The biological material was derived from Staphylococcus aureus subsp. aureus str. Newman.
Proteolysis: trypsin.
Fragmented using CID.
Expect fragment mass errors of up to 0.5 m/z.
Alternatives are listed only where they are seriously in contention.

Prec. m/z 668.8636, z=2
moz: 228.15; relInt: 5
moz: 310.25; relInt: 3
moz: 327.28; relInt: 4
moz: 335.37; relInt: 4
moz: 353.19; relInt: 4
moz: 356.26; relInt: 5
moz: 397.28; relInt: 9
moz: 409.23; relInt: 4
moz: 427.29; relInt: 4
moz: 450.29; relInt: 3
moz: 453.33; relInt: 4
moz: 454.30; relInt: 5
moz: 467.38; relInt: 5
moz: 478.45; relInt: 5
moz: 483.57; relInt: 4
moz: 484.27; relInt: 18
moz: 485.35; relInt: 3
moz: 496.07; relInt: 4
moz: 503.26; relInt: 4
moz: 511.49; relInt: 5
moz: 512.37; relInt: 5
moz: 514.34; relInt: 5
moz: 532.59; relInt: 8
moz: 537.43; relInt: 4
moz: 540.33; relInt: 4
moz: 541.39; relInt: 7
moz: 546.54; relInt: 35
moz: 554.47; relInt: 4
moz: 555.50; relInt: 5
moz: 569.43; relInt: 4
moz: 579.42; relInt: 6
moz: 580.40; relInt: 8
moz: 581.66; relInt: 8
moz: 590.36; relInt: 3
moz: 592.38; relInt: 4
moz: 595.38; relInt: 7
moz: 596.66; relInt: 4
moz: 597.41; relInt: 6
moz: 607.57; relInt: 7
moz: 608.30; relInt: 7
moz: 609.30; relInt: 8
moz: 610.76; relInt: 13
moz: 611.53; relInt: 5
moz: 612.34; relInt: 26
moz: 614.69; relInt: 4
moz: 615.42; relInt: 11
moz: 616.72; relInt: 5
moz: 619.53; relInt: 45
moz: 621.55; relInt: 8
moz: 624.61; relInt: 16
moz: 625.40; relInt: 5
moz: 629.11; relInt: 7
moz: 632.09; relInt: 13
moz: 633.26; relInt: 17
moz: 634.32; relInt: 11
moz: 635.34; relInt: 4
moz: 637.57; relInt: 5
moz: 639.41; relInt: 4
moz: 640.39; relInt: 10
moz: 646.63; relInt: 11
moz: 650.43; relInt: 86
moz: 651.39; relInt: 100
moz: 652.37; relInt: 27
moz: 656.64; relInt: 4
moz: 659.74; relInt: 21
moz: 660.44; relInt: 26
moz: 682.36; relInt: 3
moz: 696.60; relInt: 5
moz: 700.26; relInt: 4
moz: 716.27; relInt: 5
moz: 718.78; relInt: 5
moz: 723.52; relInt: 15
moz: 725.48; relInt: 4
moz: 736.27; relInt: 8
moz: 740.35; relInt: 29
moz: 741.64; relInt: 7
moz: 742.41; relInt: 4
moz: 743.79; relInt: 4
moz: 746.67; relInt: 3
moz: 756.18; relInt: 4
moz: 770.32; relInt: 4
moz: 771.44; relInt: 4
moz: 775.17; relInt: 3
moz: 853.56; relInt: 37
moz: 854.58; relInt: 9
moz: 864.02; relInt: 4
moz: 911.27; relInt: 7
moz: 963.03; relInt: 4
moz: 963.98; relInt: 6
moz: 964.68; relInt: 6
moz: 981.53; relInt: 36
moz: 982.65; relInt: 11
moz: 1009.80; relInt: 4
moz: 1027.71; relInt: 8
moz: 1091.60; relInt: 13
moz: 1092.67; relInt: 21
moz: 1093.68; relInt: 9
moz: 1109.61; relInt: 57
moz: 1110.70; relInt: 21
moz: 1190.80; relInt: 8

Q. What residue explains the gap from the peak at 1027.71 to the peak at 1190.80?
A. Gap: 163.09 | Match: tyrosine (Y) | Residue mass: 163.06

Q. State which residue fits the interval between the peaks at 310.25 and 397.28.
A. The gap is 87.03, which matches serine (S), residue mass 87.03.

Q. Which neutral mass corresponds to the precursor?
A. Subtract 1.00728 from the m/z and multiply the result by 2: 1335.713 Da.

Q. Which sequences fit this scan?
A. VKQQLQQSSYK [99%]

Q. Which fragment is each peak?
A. 228.15 (b2+), 310.25 (y2+), 356.26 (b3+), 397.28 (y3+), 484.27 (y4+ or b4+), 546.54 (y9-H2O++), 569.43 (a5+), 579.42 (b5-H2O+), 580.40 (b5-NH3+), 597.41 (b5+), 612.34 (y5+), 619.53 (y10++), 659.74 (prec-H2O++), 725.48 (b6+), 740.35 (y6+), 853.56 (y7+ or b7+), 981.53 (y8+), 982.65 (y8+ 13C), 1027.71 (b9+), 1091.60 (y9-H2O+), 1109.61 (y9+), 1110.70 (y9+ 13C), 1190.80 (b10+)

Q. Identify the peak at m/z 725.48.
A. The peak at m/z 725.48 is b6+: the first 6 residues (VKQQLQ), charge 1+.

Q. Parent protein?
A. Iron uptake regulatory protein (NWMN_1406, A0A0H3KGM3), residues 8 to 18.